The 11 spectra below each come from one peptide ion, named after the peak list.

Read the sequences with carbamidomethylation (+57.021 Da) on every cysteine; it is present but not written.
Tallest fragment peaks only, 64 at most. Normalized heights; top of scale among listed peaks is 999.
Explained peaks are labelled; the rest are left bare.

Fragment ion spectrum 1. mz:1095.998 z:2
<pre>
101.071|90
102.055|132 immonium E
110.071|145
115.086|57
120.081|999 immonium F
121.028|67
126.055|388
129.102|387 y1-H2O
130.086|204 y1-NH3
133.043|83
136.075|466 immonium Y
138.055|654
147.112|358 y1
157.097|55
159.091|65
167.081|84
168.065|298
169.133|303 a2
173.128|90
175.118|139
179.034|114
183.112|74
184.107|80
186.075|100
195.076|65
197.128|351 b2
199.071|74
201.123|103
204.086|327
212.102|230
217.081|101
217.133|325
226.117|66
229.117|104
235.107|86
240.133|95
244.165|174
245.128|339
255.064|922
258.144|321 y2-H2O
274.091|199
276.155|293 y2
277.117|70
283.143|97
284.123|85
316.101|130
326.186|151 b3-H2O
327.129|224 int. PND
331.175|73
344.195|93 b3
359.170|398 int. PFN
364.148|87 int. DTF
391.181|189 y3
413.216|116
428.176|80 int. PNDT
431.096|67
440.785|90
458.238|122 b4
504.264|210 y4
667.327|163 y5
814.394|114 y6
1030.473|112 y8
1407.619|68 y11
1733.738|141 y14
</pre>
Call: VPFNPNDTFESEFYLDEK, 99%

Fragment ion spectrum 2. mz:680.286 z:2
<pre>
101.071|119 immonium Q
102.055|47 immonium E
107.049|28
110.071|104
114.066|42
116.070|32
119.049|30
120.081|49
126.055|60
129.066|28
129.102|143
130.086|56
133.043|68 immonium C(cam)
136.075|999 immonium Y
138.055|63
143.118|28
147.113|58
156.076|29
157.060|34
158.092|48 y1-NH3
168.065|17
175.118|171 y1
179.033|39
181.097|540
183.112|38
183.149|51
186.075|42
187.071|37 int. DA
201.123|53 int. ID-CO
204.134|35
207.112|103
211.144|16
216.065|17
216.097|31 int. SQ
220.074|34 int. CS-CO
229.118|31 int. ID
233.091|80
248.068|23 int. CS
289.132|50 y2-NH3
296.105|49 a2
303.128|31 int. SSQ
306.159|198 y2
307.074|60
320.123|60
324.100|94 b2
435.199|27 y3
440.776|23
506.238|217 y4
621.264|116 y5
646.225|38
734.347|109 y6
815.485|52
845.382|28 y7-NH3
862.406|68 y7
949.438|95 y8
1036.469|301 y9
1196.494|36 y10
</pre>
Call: YCSSQIDAEMR, 99%

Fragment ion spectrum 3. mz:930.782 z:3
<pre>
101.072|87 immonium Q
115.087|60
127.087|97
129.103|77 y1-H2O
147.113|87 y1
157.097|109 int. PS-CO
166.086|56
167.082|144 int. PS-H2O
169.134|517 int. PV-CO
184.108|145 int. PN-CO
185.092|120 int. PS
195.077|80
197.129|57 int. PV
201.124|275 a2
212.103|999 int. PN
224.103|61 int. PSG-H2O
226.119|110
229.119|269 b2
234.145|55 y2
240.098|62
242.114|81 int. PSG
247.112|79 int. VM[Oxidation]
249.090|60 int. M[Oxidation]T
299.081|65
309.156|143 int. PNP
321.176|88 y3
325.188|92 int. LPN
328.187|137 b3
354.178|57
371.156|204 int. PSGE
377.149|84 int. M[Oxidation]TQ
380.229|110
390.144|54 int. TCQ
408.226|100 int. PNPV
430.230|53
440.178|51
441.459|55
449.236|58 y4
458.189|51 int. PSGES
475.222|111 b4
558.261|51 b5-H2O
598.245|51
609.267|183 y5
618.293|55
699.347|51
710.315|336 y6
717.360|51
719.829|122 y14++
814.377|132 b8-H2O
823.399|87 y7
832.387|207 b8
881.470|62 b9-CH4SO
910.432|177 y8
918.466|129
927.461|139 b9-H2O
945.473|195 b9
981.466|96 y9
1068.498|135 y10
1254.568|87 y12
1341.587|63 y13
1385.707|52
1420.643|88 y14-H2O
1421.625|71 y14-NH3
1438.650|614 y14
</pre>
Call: DIVM[Oxidation]TQGALPNPVPSGESASITCQSSK, 99%

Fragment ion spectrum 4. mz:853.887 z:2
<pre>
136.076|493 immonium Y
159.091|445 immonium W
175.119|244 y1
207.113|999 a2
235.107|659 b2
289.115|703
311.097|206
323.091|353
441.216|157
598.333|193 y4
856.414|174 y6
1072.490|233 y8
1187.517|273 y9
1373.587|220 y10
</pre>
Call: AYVWDTDEEYLFR, 99%

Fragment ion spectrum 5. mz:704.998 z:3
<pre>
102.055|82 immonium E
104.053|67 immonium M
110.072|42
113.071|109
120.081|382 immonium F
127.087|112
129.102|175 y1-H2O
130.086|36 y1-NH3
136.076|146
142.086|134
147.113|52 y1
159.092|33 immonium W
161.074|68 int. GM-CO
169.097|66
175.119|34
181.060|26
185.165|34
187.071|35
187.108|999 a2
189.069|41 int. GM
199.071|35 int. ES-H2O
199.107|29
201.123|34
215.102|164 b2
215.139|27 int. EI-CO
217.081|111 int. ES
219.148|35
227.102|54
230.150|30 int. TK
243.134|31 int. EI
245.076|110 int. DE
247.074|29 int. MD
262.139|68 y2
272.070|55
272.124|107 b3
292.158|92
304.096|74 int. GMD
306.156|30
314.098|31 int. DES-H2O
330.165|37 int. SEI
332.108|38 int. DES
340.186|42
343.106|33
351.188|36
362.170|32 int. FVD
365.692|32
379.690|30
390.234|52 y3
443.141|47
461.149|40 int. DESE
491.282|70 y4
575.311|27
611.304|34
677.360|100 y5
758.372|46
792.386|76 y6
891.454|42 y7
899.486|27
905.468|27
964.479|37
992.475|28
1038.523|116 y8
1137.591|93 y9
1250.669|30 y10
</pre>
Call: DVGMDESEIVFVDWTKDK, 99%

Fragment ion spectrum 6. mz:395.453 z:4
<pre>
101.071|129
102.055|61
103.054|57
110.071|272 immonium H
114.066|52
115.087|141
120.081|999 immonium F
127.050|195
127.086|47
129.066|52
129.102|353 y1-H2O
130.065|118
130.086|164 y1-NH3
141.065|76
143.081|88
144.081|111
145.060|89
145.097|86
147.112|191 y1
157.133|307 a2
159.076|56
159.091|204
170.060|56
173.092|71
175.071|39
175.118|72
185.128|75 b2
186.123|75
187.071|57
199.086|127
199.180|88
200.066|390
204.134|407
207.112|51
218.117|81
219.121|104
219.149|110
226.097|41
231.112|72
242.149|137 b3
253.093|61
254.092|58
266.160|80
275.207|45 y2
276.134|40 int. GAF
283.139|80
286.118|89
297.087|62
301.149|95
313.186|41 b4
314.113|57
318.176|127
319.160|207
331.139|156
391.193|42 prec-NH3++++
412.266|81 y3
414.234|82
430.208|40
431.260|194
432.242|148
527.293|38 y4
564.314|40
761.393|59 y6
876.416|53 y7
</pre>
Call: AIGAFTAADSFDHKK, 99%

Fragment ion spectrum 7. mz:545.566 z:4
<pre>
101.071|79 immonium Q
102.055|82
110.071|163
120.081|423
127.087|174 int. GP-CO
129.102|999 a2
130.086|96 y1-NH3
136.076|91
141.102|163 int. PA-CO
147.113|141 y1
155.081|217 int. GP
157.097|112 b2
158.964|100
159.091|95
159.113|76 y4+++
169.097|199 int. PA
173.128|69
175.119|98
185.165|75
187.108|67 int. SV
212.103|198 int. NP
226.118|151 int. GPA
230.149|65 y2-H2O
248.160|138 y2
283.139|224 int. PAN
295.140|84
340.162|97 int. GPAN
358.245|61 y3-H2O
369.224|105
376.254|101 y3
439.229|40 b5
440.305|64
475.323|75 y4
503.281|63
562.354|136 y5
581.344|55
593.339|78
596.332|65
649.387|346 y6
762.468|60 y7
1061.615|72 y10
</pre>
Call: VGPANPNLQKVLDALSSVKTK, 99%

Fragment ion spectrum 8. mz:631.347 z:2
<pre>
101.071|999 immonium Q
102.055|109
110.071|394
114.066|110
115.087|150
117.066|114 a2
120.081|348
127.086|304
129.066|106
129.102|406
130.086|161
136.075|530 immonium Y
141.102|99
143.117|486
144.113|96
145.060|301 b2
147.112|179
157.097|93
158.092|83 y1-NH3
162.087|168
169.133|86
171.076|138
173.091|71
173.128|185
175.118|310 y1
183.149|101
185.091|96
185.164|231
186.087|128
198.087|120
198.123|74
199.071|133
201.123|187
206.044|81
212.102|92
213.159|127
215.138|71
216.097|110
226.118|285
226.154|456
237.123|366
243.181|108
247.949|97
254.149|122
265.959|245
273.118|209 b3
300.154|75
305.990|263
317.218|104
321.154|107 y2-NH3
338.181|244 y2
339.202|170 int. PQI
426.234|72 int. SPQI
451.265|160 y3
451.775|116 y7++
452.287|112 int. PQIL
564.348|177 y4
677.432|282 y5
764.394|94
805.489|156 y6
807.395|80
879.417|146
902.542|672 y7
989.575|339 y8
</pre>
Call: SGQSPQILIYR, 99%

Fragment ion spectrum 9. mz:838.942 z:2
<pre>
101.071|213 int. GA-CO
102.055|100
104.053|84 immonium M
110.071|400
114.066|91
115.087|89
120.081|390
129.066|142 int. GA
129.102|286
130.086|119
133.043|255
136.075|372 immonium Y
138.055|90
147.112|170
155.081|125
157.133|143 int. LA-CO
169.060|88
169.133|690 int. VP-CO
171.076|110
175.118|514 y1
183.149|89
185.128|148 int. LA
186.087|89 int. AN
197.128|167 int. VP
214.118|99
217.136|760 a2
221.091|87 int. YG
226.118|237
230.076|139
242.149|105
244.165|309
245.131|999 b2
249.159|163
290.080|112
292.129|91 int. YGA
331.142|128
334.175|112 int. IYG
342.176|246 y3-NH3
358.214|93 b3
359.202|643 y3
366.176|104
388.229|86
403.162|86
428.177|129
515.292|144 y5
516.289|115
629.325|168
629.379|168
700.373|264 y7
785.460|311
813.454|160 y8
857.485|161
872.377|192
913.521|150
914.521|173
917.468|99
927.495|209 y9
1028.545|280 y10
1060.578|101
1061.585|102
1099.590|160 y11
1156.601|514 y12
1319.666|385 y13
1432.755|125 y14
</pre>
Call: LMIYGATNLANGVPSR, 99%

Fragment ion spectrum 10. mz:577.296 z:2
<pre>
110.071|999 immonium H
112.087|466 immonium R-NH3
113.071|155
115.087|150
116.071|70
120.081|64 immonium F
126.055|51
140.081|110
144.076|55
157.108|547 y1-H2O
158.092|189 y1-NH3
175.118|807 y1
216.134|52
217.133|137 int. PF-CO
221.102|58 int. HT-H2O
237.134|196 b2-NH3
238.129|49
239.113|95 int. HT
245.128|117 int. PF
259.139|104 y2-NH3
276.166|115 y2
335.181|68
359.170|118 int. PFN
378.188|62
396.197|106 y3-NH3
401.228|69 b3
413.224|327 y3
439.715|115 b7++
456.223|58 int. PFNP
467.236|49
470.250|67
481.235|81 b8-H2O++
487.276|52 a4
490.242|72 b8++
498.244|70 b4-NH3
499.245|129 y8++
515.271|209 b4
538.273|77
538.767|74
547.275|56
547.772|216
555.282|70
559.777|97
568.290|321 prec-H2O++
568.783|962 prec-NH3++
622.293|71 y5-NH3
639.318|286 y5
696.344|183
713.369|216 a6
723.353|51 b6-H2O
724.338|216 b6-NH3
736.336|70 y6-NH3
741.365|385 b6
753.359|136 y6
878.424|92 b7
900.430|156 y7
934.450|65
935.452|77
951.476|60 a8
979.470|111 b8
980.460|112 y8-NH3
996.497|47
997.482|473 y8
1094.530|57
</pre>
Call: RPFNPEHTR, 99%

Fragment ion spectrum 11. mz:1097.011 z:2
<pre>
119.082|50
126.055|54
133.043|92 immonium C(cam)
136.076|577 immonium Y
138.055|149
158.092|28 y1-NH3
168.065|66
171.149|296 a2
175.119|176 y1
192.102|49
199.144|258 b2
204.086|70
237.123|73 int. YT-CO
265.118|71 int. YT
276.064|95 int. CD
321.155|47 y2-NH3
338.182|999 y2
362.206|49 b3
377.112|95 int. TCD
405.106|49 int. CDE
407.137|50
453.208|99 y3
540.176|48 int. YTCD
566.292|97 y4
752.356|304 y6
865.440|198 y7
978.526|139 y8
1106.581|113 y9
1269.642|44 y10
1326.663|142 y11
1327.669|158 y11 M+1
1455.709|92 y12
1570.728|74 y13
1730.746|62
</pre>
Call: VVYTCDEGYQLLGEIDYR, 99%

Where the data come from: Organism(s): Rattus norvegicus. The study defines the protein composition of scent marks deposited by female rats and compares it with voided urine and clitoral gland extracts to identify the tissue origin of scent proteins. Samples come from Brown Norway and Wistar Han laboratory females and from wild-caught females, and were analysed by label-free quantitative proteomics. The proteins had been digested by trypsin.